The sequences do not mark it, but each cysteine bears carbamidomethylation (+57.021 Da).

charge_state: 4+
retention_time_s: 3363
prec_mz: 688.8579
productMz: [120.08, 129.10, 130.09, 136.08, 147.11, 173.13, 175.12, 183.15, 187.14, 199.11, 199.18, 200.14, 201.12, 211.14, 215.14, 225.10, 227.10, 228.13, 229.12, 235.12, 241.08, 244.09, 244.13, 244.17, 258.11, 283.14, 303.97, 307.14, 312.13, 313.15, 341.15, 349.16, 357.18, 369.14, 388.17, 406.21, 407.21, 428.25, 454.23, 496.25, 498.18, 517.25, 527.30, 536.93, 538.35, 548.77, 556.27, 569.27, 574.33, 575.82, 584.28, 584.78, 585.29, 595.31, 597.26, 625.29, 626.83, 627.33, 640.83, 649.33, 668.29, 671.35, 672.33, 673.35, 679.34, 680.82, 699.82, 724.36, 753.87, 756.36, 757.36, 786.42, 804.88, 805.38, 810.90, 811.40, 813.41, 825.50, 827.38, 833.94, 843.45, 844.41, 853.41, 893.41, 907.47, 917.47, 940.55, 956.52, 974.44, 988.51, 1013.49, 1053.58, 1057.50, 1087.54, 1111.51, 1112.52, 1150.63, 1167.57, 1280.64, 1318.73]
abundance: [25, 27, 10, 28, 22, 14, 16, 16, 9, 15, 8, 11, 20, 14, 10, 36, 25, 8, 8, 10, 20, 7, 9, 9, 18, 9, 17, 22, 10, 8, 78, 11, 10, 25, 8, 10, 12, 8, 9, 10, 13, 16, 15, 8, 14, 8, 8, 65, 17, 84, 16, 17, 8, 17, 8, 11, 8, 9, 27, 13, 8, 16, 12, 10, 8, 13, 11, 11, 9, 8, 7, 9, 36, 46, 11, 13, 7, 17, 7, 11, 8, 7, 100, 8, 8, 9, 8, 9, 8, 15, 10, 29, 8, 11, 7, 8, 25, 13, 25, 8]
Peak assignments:
175.12  y1
538.35  y4
825.50  y7
956.52  y8
1053.58  y9
527.30  y9++
1150.63  y10
575.82  y10++
1318.73  y12
833.94  y15++
241.08  b2-H2O
369.14  b3-H2O
498.18  b4-H2O
597.26  b5-H2O
668.29  b6-H2O
757.36  b14-H2O++
1280.64  b24-H2O++
283.14  int. NPA
349.16  int. PHN
517.25  int. PHNPA
Candidate: EEQEVAMLGVPHNPAPPMSTVIHIR (90%)
Formula: C120H194N34O36S2 | Calculated mass: 2751.3836 Da | From protein: Interferon-induced transmembrane protein 2 (IFITM2, Q01629) | Residues: 24-48 | Measured neutral mass: 2751.402 Da

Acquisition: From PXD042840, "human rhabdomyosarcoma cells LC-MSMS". The sample was prepared from Homo sapiens. Experimental condition: run type: blank. The proteins had been digested by trypsin. Instrument: Q Exactive HF, HCD.